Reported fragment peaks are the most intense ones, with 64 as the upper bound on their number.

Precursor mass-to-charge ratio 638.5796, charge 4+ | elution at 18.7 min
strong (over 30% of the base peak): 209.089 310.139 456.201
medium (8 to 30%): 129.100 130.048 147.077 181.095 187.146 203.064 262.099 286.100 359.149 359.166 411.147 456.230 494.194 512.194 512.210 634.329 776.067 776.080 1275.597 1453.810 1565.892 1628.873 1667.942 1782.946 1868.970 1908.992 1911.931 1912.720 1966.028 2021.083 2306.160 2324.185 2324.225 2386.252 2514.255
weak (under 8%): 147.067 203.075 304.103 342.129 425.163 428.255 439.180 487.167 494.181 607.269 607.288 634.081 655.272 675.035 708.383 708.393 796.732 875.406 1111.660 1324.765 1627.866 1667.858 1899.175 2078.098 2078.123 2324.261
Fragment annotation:
147.08	y1 +Q
262.10	y2 +D
359.15	y3 +P
456.20	y4 +P
1908.99	y17
708.38	y19³⁺ +TI
130.05	y1-NH3
342.13	y3-NH3
439.18	y4-NH3
209.09	b2-H2O
411.15	b4-H2O
512.19	b5-H2O
1966.03	b18-NH3
2078.10	b19-H2O
634.08	precursor-H2O⁴⁺
634.33	precursor-NH3⁴⁺
310.14	int. PPD
Candidate: EPSDTIENVKAKIQDKEGIPPDQ
Match confidence: strong
Other possibilities: nothing close
Modified residues: none
Elemental formula: C109H179N29O41
Measured neutral mass: 2550.289 Da
Residues the ladder does not order: E1-D4, T5-I6, E7-I19

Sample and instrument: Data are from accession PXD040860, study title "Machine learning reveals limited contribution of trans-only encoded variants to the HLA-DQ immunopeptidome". Species sampled: Homo sapiens. Recorded for this sample: run type: fraction series; strain: IHW09031; material: HLA-homozygous B lymphoblastoid cells; medium: RPMI with 15% fetal bovine serum and sodium pyruvate; extract: HLA-DQ-bound peptides (SPVL3 antibody affinity eluate); fraction: RP-HPLC fraction 20. Measurement was carried out with no protease digestion. Run on TripleTOF 5600.